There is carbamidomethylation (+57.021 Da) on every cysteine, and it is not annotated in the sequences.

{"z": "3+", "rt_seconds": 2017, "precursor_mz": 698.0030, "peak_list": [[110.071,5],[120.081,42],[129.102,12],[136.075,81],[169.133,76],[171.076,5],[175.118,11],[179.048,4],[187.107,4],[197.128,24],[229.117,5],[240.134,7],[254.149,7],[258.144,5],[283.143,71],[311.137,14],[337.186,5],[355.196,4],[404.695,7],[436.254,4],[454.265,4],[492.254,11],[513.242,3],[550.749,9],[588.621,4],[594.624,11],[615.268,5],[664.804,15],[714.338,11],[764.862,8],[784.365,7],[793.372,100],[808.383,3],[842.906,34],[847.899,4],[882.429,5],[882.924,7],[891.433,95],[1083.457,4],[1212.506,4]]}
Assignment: YFPVGTVVEYECRPGYR (0.99)
Mods: only the fixed ones
Elemental formula: C96H138N24O27S
Monoisotopic mass: 2090.9884 Da
Bond coverage: 11 of 16
Neutral mass: 2090.987 Da
Assignments: y1 at 175.118, y4 at 492.254, y6 at 808.383, y6(2+) at 404.695, y8(2+) at 550.749, y9(2+) at 615.268, y10(2+) at 664.804, y11(2+) at 714.338, y12(2+) at 764.862, y13(2+) at 793.372, y14(2+) at 842.906, y15(2+) at 891.433, y15(3+) at 594.624, b2 at 311.137, y8-NH3 at 1083.457, y9-NH3 at 1212.506, y13-H2O(2+) at 784.365, y15-H2O(2+) at 882.429, y15-NH3(2+) at 882.924, a2 at 283.143, int. PV-CO at 169.133, int. PV at 197.128, int. VE at 229.117, int. VGT-H2O at 240.134, int. PVG at 254.149, int. VGT at 258.144, int. PVGT at 355.196, int. PVGTV at 454.265, Imm-F at 120.081, Imm-Y at 136.075

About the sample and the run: Taxonomy: Homo sapiens. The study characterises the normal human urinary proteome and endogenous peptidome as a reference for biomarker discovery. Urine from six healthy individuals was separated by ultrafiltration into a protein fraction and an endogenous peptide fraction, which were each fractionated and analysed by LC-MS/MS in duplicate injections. Sample conditions: material: urine; clinical group: healthy; extract: protein fraction (ultrafiltration retentate, digested); fraction: fraction 6; method: LC-MS/MS, Q Exactive. Precursors were fragmented using HCD.